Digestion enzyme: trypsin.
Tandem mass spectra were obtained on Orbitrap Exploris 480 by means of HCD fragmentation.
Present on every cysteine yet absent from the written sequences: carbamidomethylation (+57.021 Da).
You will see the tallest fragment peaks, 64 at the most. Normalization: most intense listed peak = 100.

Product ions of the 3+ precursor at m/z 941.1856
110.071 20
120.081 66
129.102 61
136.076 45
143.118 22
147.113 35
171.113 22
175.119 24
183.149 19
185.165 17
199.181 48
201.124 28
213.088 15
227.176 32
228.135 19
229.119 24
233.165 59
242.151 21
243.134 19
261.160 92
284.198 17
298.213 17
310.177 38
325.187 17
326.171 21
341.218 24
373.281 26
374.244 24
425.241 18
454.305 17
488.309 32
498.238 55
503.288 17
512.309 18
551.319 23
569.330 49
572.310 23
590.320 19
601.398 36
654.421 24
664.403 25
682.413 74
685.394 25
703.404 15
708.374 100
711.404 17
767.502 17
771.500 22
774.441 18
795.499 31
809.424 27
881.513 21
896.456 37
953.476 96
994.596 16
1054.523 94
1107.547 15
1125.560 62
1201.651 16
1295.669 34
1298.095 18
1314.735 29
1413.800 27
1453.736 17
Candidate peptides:
1) IFIESIASKPDIVLGLATGSTPIGMYK (0.99)
Modified residues: none; Formula: C130H213N29O38S; Monoisotopic mass: 2820.5347 Da; Error: +0.1 ppm; Explained intensity: 65%; Cleavages seen: 19 of 26; Measured neutral mass: 2820.535 Da
Annotated peaks:
mz,ion
708.374,y6
953.476,y9
1054.523,y10
261.160,b2
120.081,Imm-F
1125.560,y11
129.102,y1-H2O
233.165,a2
498.238,y4
136.076,Imm-Y
310.177,y2
896.456,y8
147.113,y1
1295.669,y13
1314.735,b12
201.124,internal-SI
809.424,y7
1413.800,b13
685.394,b6-H2O
374.244,b3
229.119,internal-DI
572.310,b5-H2O
143.118,internal-LG-CO
171.113,internal-LG
242.151,internal-GLA
326.171,internal-PDI
243.134,internal-IE
590.320,b5
774.441,b7
425.241,internal-PDIV
503.288,b4
284.198,internal-LGL
1201.651,b11
213.088,internal-PD
1107.547,y11-H2O
703.404,b6